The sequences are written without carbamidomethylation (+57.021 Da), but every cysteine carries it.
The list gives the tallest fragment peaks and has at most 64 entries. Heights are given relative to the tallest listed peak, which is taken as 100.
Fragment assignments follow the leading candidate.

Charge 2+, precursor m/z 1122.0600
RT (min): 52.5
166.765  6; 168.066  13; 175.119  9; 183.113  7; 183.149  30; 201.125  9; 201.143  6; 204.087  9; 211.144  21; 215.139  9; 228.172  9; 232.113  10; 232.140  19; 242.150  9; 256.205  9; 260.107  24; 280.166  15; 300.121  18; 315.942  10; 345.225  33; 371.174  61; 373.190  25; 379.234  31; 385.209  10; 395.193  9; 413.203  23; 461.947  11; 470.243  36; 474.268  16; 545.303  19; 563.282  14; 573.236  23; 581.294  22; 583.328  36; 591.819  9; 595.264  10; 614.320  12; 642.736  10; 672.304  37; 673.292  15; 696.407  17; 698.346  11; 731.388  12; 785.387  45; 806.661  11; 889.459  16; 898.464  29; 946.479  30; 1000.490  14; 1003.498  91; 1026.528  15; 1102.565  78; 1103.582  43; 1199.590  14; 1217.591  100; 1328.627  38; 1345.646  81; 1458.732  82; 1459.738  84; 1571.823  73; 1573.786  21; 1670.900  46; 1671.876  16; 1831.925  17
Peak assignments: y1 175.119, y2 232.140, y3 345.225, y4 474.268, y5 545.303, y6 731.388, y8 889.459, y9 946.479, y10 1003.498, y11 1102.565, y12 1217.591, y13 1345.646, y14 1458.732, y15 1571.823, y16 1670.900, b3 300.121, b4 413.203, b5 573.236, b6 672.304, b7 785.387, b8 898.464, b9 1026.528, y12-H2O 1199.590, y13-NH3 1328.627, b4-H2O 395.193, a4 385.209, internal PL-CO 183.149, internal PL 211.144, internal CV-CO 232.113, internal LQ 242.150, internal CV 260.107, internal PLC 371.174, internal LCV 373.190, internal PLCV 470.243, internal PLCVL 583.328, y14 13C 1459.738
Sequence: SDPLCVLLQDVGGGTWAELGR
Certainty: confident, 99%
Modified residues: only the fixed ones | Elemental formula: C97H155N27O32S | Error: +0.1 ppm | Neutral mass: 2242.105 Da

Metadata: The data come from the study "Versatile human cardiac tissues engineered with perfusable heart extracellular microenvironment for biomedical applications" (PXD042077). Organism of origin: Sus scrofa domesticus. Experimental condition: material: decellularized heart extracellular matrix hydrogel. Cleavage enzyme: trypsin. The mass spectrometer used was Q Exactive HF, with HCD as the fragmentation method.